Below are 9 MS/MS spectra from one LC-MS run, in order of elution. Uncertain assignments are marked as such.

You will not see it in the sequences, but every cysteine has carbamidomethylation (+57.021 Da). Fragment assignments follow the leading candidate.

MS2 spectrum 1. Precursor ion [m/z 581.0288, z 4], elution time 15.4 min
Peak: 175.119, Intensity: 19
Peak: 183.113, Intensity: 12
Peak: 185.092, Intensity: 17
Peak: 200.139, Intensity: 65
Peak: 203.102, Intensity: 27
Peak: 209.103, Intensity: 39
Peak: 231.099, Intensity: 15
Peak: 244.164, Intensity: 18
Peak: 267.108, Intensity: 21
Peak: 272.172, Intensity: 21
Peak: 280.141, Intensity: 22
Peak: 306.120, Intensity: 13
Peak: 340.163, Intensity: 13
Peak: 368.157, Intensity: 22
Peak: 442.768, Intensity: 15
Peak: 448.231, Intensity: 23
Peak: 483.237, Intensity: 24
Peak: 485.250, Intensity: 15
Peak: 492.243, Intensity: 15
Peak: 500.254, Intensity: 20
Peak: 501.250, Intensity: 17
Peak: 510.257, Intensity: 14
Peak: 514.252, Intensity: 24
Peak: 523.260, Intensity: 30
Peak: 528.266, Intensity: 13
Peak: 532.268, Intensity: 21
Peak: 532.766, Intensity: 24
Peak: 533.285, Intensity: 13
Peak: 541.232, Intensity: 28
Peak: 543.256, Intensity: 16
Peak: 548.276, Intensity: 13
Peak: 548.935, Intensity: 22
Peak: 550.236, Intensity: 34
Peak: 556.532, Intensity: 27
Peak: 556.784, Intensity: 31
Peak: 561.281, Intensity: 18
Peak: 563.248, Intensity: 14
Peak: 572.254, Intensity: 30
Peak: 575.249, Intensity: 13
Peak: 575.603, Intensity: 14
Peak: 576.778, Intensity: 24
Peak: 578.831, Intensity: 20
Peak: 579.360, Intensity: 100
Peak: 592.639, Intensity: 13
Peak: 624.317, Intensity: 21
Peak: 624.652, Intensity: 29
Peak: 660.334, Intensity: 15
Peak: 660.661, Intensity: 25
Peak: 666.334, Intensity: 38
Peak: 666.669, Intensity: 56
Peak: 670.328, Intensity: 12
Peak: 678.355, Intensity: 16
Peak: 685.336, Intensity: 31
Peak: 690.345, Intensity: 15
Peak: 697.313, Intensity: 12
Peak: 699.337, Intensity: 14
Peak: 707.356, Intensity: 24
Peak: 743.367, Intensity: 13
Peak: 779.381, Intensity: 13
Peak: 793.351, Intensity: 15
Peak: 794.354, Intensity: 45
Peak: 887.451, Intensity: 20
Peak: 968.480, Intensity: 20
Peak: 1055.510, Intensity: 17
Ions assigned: 175.12 is y1 +R, 579.36 is y5, 578.83 is y10++, 209.10 is b2 +HA, 280.14 is b3 +A, 448.23 is b5 +PA, 685.34 is b8-H3PO4, 556.53 is p-H3PO4++++, 576.78 is p-NH3++++, 556.78 is p-H3PO4++++ iso1
Top candidate: HAAPAPS[+79.9663]AKSS[+79.9663]PSKHQPPPIR
Reliability: 45%
Next best: HAAPAPSAKS[+79.9663]S[+79.9663]PSKHQPPPIR 20%; HAAPAPS[+79.9663]AKS[+79.9663]SPSKHQPPPIR 15%

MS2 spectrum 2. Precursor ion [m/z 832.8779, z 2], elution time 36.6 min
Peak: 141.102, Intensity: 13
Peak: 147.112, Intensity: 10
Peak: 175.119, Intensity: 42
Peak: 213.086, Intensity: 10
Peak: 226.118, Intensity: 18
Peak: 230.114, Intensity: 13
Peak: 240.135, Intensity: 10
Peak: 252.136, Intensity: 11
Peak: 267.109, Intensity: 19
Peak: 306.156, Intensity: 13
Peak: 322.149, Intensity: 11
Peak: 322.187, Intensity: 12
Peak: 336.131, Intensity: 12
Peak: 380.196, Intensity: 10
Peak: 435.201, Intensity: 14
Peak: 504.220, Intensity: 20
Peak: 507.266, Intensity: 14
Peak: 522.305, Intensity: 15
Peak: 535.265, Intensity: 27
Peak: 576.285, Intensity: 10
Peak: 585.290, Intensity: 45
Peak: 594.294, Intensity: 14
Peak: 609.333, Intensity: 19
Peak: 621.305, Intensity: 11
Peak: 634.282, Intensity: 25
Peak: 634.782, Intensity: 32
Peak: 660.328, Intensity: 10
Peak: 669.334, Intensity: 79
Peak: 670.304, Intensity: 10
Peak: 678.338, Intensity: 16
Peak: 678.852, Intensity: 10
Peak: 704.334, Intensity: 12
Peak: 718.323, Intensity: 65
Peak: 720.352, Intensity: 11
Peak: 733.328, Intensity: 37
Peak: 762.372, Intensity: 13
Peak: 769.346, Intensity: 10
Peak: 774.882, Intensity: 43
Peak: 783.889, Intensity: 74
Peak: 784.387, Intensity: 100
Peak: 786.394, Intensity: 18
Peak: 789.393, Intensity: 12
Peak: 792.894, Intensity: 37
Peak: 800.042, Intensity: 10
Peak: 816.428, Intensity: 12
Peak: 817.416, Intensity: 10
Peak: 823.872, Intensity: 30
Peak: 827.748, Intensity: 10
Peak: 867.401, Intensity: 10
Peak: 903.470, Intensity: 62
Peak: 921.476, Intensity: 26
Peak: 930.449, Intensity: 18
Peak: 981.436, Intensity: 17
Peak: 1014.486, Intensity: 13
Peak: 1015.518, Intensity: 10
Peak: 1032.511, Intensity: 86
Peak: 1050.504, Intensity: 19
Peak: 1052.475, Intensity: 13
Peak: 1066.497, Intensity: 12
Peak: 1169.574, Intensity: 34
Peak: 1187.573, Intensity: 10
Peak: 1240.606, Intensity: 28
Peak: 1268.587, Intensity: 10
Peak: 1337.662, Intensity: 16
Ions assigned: 175.12 is y1 +R, 322.19 is y2 +F, 522.31 is y4 +SI, 609.33 is y5 +S, 634.28 is y10++, 718.32 is y12++ +PA, 230.11 is b3 +AGT, 535.27 is b6 +PAH, 816.43 is y7-H2O, 817.42 is y7-NH3, 903.47 is y8-H3PO4, 1032.51 is y9-H3PO4, 1169.57 is y10-H3PO4, 585.29 is y10-H3PO4++, 1240.61 is y11-H3PO4, 1337.66 is y12-H3PO4, 669.33 is y12-H3PO4++, 380.20 is b5-H2O, 733.33 is b8-H3PO4, 507.27 is a6, 783.89 is p-H3PO4++, 823.87 is p-H2O++, 226.12 is internal PQ, 267.11 is internal HE, 306.16 is internal PAH, 435.20 is internal PAHE, 634.78 is y10++ iso1, 784.39 is p-H3PO4++ iso1
Top candidate: AGTPAHES[+79.9663]PQSSIFR
Reliability: 99%

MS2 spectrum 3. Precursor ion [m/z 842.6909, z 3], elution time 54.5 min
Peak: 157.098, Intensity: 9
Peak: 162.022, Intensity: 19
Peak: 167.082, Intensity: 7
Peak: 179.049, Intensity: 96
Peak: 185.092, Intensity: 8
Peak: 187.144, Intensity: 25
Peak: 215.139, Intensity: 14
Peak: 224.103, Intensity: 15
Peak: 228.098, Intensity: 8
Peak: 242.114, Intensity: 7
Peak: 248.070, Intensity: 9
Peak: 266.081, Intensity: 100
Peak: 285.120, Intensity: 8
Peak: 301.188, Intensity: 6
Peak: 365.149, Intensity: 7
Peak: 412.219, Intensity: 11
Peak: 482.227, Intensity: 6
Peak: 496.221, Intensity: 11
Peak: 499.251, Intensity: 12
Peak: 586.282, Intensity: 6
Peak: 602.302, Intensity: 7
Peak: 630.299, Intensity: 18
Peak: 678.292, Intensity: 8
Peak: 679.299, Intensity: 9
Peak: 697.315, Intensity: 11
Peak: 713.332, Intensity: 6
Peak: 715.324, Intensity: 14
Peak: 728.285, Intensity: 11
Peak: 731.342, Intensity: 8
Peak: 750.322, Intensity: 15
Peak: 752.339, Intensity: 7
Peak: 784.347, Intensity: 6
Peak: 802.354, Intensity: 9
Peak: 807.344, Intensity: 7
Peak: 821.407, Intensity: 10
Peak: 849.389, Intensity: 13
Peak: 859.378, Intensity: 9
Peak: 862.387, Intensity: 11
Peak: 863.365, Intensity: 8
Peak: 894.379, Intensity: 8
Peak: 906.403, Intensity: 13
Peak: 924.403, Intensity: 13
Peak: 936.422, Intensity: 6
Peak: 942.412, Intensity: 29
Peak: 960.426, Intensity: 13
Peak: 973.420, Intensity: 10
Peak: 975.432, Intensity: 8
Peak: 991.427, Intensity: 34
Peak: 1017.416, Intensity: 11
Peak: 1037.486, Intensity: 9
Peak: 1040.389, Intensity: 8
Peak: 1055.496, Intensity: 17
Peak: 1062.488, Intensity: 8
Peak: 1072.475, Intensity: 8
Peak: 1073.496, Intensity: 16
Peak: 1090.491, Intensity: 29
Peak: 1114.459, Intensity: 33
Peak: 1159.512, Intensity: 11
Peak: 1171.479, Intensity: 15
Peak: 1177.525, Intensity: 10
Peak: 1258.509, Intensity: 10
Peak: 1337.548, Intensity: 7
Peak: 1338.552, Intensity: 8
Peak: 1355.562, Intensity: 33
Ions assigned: 179.05 is y1 +C, 266.08 is y2 +S, 365.15 is y3 +V, 1017.42 is y9, 1114.46 is y10 +P, 1258.51 is y12 +SG, 678.29 is y13++ +P, 215.14 is b2 +TL, 1171.48 is b11, 1355.56 is b13 +PS, 248.07 is y2-H2O, 412.22 is b4-H3PO4, 499.25 is b5-H3PO4, 586.28 is b6-H3PO4, 715.32 is b7-H3PO4, 802.35 is b8-H3PO4, 859.38 is b9-H3PO4, 960.43 is b10-H3PO4, 1040.39 is b10-H2O, 1073.50 is b11-H3PO4, 1337.55 is b13-H2O, 1338.55 is b13-NH3, 942.41 is b19-H2O++, 187.14 is a2, 157.10 is internal PS-CO, 167.08 is internal PS-H2O, 185.09 is internal PS, 224.10 is internal PSG-H2O, 242.11 is internal PSG
Top candidate: TLS[+79.9663]QSSESGTLPSGPPGHTMEVSC
Reliability: 50%
Next best: TLSQS[+79.9663]SESGTLPSGPPGHTMEVSC 25%; TLSQSS[+79.9663]ESGTLPSGPPGHTMEVSC 15%; TLSQSSES[+79.9663]GTLPSGPPGHTMEVSC 5%

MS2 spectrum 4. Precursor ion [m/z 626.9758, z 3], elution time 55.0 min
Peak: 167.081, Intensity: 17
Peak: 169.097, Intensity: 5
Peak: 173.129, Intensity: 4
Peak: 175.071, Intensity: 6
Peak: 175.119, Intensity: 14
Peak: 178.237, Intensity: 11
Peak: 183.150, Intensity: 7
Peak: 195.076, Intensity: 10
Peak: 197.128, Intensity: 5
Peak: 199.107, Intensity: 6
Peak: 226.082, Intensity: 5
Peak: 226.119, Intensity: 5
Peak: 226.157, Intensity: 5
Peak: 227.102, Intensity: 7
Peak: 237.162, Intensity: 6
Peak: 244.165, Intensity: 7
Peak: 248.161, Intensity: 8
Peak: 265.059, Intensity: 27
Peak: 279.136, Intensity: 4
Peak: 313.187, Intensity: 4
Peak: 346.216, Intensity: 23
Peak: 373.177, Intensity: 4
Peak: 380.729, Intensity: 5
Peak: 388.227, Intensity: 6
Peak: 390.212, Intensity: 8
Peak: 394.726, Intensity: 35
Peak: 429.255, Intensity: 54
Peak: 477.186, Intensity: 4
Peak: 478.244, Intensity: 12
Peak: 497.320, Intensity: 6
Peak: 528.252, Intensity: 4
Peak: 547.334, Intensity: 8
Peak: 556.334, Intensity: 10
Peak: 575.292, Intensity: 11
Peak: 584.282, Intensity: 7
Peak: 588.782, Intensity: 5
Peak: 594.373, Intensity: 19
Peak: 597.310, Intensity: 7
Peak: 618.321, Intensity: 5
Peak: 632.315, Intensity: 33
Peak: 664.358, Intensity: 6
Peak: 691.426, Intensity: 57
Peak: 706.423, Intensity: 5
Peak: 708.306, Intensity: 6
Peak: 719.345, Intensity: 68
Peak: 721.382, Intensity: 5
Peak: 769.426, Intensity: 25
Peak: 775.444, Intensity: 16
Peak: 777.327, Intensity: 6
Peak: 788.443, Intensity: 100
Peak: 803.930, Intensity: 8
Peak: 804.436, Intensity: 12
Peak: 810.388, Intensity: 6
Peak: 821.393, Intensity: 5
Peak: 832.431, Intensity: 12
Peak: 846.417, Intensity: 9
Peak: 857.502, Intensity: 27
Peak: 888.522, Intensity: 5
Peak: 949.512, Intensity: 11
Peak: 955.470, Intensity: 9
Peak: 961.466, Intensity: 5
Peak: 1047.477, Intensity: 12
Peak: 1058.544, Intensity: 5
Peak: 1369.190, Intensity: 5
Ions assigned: 175.12 is y1 +R, 390.21 is y3 +TN, 575.29 is y5 +GQ, 632.32 is y6 +G, 719.35 is y7 +S, 832.43 is y8 +I, 961.47 is y9 +E, 664.36 is y12++ +RLP, 769.43 is y14++ +PI, 175.07 is b2 +SS, 708.31 is b6, 821.39 is b7 +L, 1047.48 is b9 +PE, 373.18 is y3-NH3, 803.93 is y15-H3PO4++, 949.51 is b9-H3PO4, 706.42 is internal PIRLPE, 804.44 is y15-H3PO4++ iso1
Top candidate: SSS[+79.9663]PIRLPEISGGQTNR
Reliability: 98%

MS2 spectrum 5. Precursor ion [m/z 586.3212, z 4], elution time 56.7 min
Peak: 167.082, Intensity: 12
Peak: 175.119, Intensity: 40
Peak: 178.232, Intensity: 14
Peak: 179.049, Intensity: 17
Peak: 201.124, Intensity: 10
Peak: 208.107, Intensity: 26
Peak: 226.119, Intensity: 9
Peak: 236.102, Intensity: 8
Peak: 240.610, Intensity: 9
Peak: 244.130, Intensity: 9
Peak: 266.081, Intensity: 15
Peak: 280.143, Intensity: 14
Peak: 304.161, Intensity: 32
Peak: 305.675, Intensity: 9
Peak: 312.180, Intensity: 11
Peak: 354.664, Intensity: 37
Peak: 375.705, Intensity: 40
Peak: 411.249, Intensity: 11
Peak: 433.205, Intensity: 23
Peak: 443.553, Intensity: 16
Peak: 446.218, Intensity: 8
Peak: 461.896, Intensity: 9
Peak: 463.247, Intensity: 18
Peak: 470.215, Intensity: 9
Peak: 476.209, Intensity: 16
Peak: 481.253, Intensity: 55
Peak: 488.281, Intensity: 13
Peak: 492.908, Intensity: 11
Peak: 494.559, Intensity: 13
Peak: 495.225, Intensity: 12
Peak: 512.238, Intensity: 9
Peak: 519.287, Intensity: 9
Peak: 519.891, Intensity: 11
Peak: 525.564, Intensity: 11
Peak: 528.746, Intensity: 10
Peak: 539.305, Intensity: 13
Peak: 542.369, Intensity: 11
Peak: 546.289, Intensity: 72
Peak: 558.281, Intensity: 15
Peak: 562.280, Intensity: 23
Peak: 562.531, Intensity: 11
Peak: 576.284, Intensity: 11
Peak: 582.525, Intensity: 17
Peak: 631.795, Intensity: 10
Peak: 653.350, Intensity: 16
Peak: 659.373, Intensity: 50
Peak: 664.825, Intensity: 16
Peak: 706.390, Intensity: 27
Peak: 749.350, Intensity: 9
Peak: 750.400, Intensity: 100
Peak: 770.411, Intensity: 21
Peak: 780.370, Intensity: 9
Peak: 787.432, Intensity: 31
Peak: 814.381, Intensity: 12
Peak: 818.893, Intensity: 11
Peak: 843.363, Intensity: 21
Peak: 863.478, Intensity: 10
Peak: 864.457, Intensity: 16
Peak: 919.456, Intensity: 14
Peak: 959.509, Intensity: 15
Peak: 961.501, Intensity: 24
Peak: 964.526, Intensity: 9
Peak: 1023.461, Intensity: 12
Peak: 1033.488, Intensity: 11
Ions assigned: 175.12 is y1 +R, 312.18 is y2 +H, 411.25 is y3 +V, 539.31 is y4 +Q, 653.35 is y5 +N, 750.40 is y6 +P, 375.71 is y6++, 863.48 is y7 +L, 964.53 is y8 +T
Top candidate: LKDIDKQYVGFATLPNQVHR
Reliability: 90%

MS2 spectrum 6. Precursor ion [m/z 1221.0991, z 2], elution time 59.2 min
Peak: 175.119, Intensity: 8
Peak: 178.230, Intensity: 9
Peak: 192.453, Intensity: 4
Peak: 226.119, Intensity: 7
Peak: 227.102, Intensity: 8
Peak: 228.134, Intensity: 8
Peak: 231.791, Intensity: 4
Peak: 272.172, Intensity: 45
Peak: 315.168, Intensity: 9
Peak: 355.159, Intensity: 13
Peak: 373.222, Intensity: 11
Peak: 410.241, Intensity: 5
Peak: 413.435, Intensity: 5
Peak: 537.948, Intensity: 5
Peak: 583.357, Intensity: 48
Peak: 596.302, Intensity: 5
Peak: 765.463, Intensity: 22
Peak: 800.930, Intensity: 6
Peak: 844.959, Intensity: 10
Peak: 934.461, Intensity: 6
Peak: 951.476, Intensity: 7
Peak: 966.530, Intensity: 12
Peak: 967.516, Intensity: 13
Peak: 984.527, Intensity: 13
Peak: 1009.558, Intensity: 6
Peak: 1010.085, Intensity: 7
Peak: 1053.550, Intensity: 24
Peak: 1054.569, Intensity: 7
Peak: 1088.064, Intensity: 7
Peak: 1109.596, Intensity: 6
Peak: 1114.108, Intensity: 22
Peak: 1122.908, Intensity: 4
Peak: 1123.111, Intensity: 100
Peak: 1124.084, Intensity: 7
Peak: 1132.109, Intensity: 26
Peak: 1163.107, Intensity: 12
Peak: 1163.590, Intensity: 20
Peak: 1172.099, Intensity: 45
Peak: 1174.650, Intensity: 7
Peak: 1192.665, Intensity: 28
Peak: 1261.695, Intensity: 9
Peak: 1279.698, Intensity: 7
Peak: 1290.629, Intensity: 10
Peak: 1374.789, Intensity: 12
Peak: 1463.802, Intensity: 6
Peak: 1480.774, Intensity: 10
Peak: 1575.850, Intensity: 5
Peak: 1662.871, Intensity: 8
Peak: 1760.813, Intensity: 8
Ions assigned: 175.12 is y1 +R, 272.17 is y2 +P, 373.22 is y3 +T, 583.36 is y5 +PL, 1290.63 is y11, 228.13 is b2 +VQ, 315.17 is b3 +S, 984.53 is b9, 765.46 is y7-H3PO4, 1192.67 is y11-H3PO4, 800.93 is y14-H3PO4++, 410.24 is b4-H2O, 596.30 is b6-H2O, 966.53 is b9-H2O, 967.52 is b9-NH3, 1053.55 is b10-H3PO4, 1480.77 is b14-H3PO4, 1760.81 is b16-H3PO4, 1172.10 is p-H3PO4++
Top candidate: VQSLEGEKLS[+79.9663]PKSDIS[+79.9663]PLTPR
Reliability: 90%

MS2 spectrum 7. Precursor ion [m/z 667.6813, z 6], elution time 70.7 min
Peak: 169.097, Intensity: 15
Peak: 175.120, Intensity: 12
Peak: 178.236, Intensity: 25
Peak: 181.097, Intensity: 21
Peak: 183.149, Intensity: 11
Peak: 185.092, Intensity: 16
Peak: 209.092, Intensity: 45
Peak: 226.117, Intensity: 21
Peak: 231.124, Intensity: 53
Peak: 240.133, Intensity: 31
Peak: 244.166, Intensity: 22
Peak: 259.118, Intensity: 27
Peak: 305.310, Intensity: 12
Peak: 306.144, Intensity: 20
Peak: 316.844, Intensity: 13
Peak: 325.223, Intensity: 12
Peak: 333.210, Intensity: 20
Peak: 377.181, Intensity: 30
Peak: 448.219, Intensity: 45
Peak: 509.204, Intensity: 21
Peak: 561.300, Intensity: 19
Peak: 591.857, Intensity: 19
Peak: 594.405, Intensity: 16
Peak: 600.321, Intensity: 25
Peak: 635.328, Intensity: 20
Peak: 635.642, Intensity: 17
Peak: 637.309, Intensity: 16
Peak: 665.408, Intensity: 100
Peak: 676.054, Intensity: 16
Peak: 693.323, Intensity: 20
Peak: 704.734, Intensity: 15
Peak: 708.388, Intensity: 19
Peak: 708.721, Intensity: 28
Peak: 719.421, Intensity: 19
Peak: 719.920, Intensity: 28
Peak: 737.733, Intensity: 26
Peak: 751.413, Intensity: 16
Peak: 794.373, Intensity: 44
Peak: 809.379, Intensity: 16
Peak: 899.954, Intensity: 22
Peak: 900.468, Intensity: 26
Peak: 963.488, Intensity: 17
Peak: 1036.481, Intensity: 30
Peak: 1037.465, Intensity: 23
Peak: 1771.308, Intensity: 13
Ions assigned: 175.12 is y1 +R, 665.41 is y6, 333.21 is y6++, 591.86 is y11++, 719.42 is y14++ +PGT, 600.32 is y17+++ +PPS[+79.9663], 708.39 is y20+++ +PVK, 209.09 is b2 +[-17.0265]-QP, 306.14 is b3 +P, 377.18 is b4 +A, 448.22 is b5 +A, 561.30 is b6 +L, 181.10 is a2, 240.13 is internal PAA, 325.22 is internal PVK, 708.72 is y20+++ iso1, 719.92 is y14++ iso1
Top candidate: [-17.0265]-QPPAALIKPASS[+79.9663]PPSQSASPVKPPS[+79.9663]PGTPALHVPAKPPR
Reliability: 30%
Next best: [-17.0265]-QPPAALIKPASS[+79.9663]PPSQSAS[+79.9663]PVKPPSPGTPALHVPAKPPR 15%; [-17.0265]-QPPAALIKPASSPPSQSAS[+79.9663]PVKPPS[+79.9663]PGTPALHVPAKPPR 10%; [-17.0265]-QPPAALIKPAS[+79.9663]SPPSQSASPVKPPS[+79.9663]PGTPALHVPAKPPR 5%

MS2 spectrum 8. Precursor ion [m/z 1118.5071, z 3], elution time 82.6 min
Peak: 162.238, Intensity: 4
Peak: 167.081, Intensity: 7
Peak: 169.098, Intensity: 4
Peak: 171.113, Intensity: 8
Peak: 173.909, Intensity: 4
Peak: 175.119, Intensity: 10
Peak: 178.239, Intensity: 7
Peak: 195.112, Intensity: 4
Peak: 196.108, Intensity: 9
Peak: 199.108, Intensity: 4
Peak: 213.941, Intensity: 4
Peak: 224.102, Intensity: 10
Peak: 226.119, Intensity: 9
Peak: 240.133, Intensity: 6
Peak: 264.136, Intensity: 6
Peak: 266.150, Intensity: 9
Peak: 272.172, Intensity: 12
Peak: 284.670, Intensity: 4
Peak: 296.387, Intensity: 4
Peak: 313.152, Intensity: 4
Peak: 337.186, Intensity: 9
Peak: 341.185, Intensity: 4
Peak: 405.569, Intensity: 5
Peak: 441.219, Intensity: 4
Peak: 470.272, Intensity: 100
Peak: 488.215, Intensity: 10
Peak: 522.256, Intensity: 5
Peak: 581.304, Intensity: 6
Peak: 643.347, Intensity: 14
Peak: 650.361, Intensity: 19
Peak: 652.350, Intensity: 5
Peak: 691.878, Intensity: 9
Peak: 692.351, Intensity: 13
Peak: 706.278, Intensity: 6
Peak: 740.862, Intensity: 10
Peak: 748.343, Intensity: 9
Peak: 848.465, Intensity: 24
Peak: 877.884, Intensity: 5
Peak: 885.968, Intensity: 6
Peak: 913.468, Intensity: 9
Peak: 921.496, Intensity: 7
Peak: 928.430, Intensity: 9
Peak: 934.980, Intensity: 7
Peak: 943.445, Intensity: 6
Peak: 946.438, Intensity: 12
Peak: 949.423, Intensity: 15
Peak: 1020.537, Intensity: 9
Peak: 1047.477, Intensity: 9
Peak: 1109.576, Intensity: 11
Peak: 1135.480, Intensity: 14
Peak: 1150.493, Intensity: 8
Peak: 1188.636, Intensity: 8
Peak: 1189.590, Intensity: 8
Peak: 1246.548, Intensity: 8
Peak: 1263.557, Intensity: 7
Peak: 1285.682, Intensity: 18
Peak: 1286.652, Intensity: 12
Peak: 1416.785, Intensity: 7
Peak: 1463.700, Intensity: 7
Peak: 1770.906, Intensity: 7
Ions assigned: 175.12 is y1 +R, 470.27 is y4 +PPT, 748.34 is y6 +PT[+79.9663], 946.44 is y8 +PT, 1047.48 is y9 +T, 740.86 is y14++, 313.15 is b4, 706.28 is b7 +FDM, 949.42 is b10 +SGV, 1150.49 is b13 +GGS, 1263.56 is b14 +L, 650.36 is y6-H3PO4, 848.47 is y8-H3PO4, 928.43 is y8-H2O, 1020.54 is y10-H3PO4, 1188.64 is y12-H3PO4, 1285.68 is y13-H3PO4, 643.35 is y13-H3PO4++, 1463.70 is y14-NH3, 691.88 is y14-H3PO4++, 167.08 is b2-H2O, 224.10 is b3-H2O, 169.10 is internal PA, 171.11 is internal TP-CO, 195.11 is internal PP, 199.11 is internal TP, 226.12 is internal PGA, 240.13 is internal PAA, 266.15 is internal PPA, 337.19 is internal PPAA, 488.22 is internal PGAFD
Top candidate: SPGAFDMSGVGGSLAESVGS[+79.9663]PPPAATPTPT[+79.9663]PPTR
Reliability: 65%
Next best: SPGAFDMSGVGGSLAES[+79.9663]VGSPPPAATPTPT[+79.9663]PPTR 20%

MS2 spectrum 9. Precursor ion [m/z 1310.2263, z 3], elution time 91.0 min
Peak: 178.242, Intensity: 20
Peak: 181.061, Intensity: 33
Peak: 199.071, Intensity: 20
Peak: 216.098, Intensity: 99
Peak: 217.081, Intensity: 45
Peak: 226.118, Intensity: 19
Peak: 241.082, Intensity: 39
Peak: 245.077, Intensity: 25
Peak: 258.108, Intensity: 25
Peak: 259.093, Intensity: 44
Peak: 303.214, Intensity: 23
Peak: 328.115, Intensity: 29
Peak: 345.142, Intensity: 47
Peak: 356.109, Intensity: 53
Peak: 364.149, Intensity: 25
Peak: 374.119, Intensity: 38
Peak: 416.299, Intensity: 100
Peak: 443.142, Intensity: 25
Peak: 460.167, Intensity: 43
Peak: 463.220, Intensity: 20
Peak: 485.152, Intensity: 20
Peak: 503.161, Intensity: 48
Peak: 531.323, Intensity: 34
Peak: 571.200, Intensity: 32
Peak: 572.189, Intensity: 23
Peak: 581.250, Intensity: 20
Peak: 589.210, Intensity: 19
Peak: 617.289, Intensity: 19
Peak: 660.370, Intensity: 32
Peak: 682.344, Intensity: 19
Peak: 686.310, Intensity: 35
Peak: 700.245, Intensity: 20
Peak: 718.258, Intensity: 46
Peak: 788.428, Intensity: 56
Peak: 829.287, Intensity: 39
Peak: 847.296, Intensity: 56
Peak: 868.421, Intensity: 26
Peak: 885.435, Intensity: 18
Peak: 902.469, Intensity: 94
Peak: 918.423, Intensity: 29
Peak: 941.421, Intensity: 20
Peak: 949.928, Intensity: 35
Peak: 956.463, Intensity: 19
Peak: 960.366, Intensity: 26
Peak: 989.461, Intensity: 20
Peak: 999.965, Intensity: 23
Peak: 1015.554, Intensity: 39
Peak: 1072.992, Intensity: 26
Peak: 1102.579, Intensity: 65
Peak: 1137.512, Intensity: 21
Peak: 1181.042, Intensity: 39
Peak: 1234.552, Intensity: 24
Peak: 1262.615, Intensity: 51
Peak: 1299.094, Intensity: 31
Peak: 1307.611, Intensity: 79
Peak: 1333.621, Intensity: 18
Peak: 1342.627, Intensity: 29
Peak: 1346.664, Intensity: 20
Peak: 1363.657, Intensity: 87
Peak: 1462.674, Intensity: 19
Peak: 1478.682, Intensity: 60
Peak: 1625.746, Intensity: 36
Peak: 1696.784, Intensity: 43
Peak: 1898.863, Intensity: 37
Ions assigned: 303.21 is y2 +RK, 416.30 is y3 +L, 531.32 is y4 +D, 660.37 is y5 +E, 788.43 is y6 +Q, 902.47 is y7 +N, 1015.55 is y8 +L, 1102.58 is y9 +S, 1262.62 is y10 +C, 1363.66 is y11 +T, 682.34 is y11++, 1478.68 is y12 +D, 1625.75 is y13 +F, 1696.78 is y14 +A, 1898.86 is y16 +SD, 949.93 is y16++, 1072.99 is y18++ +FV, 1137.51 is y19++ +E, 1181.04 is y20++ +S, 1307.61 is y23++ +PGV, 216.10 is b2 +SQ, 345.14 is b3 +E, 460.17 is b4 +D, 589.21 is b5 +E, 718.26 is b6 +E, 847.30 is b7 +E, 960.37 is b8 +I, 885.44 is y7-NH3, 1346.66 is y11-NH3, 941.42 is y16-NH3++, 1299.09 is y23-NH3++, 199.07 is b2-NH3, 328.12 is b3-NH3, 443.14 is b4-NH3, 571.20 is b5-H2O, 572.19 is b5-NH3, 700.25 is b6-H2O, 829.29 is b7-H2O, 217.08 is internal SE, 241.08 is internal EE-H2O, 245.08 is internal ED, 258.11 is internal QE, 259.09 is internal EE, 356.11 is internal EDE-H2O, 364.15 is internal SEF, 374.12 is internal EDE, 463.22 is internal VSEF, 503.16 is internal EDEE, 617.29 is internal PGVSEF
Top candidate: SQEDEEEISTS[+79.9663]PGVSEFVSDAFDTCSLNQEDLRK
Reliability: 70%
Next best: SQEDEEEIS[+79.9663]TSPGVSEFVSDAFDTCSLNQEDLRK 15%; SQEDEEEIST[+79.9663]SPGVSEFVSDAFDTCSLNQEDLRK 10%

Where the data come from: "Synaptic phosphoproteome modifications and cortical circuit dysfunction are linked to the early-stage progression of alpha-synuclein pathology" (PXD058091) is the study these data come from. The sample under study is from Mus musculus. Experimental condition: strain: C57; material: sensorimotor cortex homogenate; treatment: alpha-synuclein preformed fibrils; time: 3 months post-injection; extract: phosphopeptide enrichment (PolyMAC). Protease: trypsin. Spectra from Orbitrap Fusion Lumos, fragmentation method HCD.